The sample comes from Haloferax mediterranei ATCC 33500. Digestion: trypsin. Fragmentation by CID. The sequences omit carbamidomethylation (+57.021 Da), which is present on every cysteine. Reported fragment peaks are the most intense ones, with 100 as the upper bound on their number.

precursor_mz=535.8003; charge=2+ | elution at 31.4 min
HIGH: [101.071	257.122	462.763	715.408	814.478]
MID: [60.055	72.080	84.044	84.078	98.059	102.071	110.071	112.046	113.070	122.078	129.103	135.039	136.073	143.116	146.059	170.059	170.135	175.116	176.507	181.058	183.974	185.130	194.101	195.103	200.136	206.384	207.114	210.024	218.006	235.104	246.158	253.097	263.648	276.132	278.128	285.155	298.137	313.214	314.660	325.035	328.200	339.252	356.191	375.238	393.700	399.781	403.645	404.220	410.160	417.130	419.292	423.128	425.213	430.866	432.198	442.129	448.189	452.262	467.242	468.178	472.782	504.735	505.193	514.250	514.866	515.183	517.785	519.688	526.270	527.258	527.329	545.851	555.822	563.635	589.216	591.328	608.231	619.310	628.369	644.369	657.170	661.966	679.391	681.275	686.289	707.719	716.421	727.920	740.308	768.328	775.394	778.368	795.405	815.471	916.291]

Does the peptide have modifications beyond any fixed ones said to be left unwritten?
No modifications to list.

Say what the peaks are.
y1 (175.116), y2 (246.158), y5 (527.329), y6 (628.369), y7 (715.408), y8 (814.478), b3 (257.122), b4 (356.191), y9-H2O++ (462.763), b5-H2O (425.213), b6-H2O (526.270), a2 (101.071), int(GQV) (285.155), immonium V (72.080), immonium Q-NH3 (84.044)

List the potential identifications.
#1 AGQVSTPALAR, 0.99